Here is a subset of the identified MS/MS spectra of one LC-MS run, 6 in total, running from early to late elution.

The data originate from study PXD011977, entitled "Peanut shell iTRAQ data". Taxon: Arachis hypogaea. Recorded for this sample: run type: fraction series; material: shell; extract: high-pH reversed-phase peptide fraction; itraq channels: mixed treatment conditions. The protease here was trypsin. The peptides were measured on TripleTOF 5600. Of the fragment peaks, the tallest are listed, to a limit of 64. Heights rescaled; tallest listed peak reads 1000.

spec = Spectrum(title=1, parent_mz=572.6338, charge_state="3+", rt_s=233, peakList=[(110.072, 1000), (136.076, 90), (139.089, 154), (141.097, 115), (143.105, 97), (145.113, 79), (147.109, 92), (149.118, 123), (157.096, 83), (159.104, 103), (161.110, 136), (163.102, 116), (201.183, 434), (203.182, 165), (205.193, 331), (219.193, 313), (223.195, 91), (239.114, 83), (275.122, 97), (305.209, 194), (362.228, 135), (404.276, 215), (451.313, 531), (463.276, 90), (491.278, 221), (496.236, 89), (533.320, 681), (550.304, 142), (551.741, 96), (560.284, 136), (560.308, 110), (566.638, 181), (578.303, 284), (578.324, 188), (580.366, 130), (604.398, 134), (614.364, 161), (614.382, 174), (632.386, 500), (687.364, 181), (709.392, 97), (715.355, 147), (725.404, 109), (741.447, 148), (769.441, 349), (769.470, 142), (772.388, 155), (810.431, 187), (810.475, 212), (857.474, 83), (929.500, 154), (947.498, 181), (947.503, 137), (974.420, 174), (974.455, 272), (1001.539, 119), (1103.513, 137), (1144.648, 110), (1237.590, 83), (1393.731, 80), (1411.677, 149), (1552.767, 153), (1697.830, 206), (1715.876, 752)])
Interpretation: [+304.2054]-GESHGSDQYK[+304.2054], probability 0.99
Monoisotopic mass: 1714.8736 Da; Explained intensity: 36%
Fragment annotation: 110.072 H immonium, 1715.876 precursor, 451.313 y1, 578.303 b3, 974.455 b7, 491.278 b2, 566.638 precursor-H2O³⁺, 614.382 y2, 772.388 b5, 715.355 b4, 550.304 a3, 362.228 b1, 1001.539 y6, 560.308 b3-H2O, 725.404 y3-NH3, 136.076 Y immonium, 463.276 a2, 857.474 y4

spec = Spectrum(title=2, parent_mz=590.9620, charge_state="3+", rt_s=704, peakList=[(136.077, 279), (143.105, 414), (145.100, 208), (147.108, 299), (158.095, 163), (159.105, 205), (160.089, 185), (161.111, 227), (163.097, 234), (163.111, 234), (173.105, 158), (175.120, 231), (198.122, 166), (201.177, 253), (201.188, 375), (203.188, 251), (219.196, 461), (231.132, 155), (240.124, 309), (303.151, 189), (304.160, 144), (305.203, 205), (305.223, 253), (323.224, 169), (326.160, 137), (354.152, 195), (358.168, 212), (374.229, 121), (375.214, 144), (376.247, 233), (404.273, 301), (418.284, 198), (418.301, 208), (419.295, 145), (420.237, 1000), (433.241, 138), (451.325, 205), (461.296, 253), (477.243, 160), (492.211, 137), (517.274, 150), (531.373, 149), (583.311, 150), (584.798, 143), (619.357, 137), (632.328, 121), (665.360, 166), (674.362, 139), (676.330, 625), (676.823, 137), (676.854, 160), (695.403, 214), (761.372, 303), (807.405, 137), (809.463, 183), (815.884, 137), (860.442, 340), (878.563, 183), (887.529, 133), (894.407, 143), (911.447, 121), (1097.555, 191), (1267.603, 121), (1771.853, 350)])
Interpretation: [+304.2054]-DYRGDVSAVEAER, probability 0.99
Monoisotopic mass: 1769.8851 Da; Explained intensity: 27%
Fragment annotation: 420.237 b1, 676.330 y12²⁺, 860.442 y8, 761.372 y7, 136.077 Y immonium, 175.120 y1, 358.168 y3-NH3, 1097.555 b7, 158.095 y1-NH3, 583.311 b2, 304.160 y2, 584.798 b8²⁺, 911.447 b5

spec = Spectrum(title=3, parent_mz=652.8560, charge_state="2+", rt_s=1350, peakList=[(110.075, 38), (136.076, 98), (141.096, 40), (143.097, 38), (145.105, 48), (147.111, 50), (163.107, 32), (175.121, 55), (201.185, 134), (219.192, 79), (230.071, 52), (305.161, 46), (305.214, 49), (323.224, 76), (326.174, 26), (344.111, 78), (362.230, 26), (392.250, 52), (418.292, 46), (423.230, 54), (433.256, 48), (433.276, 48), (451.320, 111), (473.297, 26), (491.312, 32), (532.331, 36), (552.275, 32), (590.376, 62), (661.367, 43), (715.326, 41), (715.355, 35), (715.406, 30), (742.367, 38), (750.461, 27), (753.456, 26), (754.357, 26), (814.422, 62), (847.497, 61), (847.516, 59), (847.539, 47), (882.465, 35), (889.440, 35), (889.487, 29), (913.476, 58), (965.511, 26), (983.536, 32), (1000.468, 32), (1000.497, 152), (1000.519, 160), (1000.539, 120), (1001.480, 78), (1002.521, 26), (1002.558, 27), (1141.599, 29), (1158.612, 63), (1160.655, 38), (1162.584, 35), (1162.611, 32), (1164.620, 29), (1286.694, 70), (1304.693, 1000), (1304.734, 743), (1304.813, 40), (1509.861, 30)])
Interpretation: [+304.2054]-SVVYETFR, probability 0.90
Monoisotopic mass: 1303.7079 Da; Explained intensity: 15%
Fragment annotation: 136.076 Y immonium, 590.376 b3, 814.422 y6, 913.476 y7, 175.121 y1, 423.230 y3, 392.250 b1, 305.214 tag ion, 305.161 y2-NH3, 715.355 y5, 552.275 y4, 491.312 b2, 983.536 b6, 965.511 b6-H2O, 473.297 b2-H2O, 753.456 b4

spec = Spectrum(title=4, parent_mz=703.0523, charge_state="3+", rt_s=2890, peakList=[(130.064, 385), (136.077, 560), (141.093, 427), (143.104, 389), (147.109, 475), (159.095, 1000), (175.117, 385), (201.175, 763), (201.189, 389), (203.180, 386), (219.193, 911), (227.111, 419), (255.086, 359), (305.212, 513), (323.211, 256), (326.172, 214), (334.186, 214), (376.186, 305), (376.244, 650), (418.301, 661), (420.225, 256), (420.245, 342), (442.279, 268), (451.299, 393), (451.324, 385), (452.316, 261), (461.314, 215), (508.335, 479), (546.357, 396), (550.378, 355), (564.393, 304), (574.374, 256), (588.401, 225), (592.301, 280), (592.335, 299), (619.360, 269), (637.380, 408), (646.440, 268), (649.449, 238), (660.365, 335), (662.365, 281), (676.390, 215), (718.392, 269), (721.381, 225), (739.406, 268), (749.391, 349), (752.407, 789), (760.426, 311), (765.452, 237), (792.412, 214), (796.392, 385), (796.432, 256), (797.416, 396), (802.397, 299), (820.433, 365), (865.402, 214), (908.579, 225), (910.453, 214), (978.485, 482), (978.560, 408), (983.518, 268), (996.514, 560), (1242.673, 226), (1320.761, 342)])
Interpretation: [+304.2054]-ATDFGLSVFIDEGK[+304.2054], probability 0.99
Monoisotopic mass: 2106.1458 Da; Explained intensity: 21%
Fragment annotation: 752.407 y4, 376.244 b1, 996.514 b7, 305.212 tag ion, 508.335 y2, 637.380 y3, 451.324 y1, 592.335 b3, 619.360 y3-H2O, 739.406 b4, 1242.673 b9, 721.381 b4-H2O

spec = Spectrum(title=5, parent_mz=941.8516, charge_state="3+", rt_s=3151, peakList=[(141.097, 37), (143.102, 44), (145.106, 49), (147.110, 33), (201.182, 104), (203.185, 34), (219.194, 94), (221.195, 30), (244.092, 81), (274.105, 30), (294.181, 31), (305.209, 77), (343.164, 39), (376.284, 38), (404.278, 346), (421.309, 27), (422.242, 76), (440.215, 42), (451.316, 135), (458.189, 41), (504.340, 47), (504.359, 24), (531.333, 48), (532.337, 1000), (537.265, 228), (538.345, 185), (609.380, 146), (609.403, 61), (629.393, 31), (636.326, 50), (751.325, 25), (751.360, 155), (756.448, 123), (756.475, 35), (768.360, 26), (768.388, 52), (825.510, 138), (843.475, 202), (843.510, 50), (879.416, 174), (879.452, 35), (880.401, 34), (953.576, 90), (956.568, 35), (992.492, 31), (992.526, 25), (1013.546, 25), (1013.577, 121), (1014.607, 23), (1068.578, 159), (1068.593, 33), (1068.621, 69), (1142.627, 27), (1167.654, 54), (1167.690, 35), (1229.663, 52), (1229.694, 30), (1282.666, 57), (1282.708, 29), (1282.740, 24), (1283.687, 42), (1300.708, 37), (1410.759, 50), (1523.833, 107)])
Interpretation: [+304.2054]-VQPPVQDVDQLASEGLSFASK[+304.2054], probability 0.99
Monoisotopic mass: 2822.5275 Da; Explained intensity: 67%
Fragment annotation: 532.337 b2, 404.278 b1, 537.265 internal-PPVQD, 843.475 y5, 538.345 y2, 609.380 y3, 825.510 b5, 451.316 y1, 756.448 y4, 1013.577 y7, 1523.833 b11, 953.576 b6, 244.092 internal-QD, 305.209 tag ion, 422.242 y5²⁺, 1167.654 b8, 1229.663 y9, 1410.759 b10, 504.340 a2, 1283.687 y10-NH3, 440.215 internal-PVQD, 458.189 internal-QDVD, 376.284 a1, 1300.708 y10, 956.568 y6, 1068.593 b7, 294.181 internal-PPV, 629.393 b3, 1282.708 b9, 1142.627 y8

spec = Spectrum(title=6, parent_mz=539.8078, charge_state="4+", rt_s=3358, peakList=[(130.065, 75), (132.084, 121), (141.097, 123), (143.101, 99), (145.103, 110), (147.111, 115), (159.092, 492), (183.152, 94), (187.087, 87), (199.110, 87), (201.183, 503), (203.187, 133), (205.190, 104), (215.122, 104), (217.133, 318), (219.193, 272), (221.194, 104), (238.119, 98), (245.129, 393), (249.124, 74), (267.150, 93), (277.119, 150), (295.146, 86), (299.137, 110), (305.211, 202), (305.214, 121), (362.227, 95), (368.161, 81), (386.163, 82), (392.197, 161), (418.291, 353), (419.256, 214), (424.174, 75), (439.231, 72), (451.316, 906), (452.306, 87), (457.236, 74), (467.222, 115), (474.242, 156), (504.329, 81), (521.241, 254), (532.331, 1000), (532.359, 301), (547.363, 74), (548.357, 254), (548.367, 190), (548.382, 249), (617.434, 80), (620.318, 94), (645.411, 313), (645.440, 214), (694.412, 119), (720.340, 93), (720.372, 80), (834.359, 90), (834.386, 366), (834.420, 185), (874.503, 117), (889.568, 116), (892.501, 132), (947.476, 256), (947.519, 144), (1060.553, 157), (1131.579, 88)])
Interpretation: [+304.2054]-LNLPFFEVPTGWK[+304.2054], probability 0.90
Monoisotopic mass: 2155.2291 Da; Explained intensity: 31%
Fragment annotation: 532.331 b2, 451.316 y1, 159.092 W immonium, 418.291 b1, 521.241 internal-PFFE, 392.197 internal-PFF, 305.214 tag ion, 694.412 y3, 874.503 y5-H2O, 617.434 a3